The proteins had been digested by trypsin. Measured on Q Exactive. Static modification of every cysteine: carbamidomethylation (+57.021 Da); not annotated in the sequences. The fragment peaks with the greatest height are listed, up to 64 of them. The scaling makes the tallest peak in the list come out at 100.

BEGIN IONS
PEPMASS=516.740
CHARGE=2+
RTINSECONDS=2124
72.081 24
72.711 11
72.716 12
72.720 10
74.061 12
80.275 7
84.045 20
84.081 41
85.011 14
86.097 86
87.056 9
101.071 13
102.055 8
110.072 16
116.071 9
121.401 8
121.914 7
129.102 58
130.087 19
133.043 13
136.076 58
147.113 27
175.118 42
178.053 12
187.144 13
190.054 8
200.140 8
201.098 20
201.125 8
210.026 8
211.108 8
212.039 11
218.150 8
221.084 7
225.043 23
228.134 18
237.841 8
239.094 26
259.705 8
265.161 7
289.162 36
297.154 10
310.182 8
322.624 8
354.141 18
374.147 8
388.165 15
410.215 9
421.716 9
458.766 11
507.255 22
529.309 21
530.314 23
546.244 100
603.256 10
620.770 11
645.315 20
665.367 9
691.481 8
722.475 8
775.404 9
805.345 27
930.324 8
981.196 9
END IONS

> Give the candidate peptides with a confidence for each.
LNCVPCNR
Estimated confidence: firm
Lower-ranked matches: none close

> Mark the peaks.
m/z 72.081: immonium V
m/z 86.097: immonium L/I
m/z 87.056: immonium N
m/z 133.043: immonium C(cam)
m/z 175.118: y1
m/z 200.140: a2
m/z 211.108: b2-NH3
m/z 228.134: b2
m/z 289.162: y2
m/z 374.147: int. NCV
m/z 388.165: b3
m/z 546.244: y4
m/z 645.315: y5
m/z 805.345: y6

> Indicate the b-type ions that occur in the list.
b2 and b3.

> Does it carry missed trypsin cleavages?
None.

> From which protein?
Uncharacterized protein, isoform A (Dmel\CG46298, A0A384TPA0), residues 31 to 38.

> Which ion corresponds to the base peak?
The ion observed at m/z 546.244 is y4. It represents the last 4 residues (PCNR), charge 1+.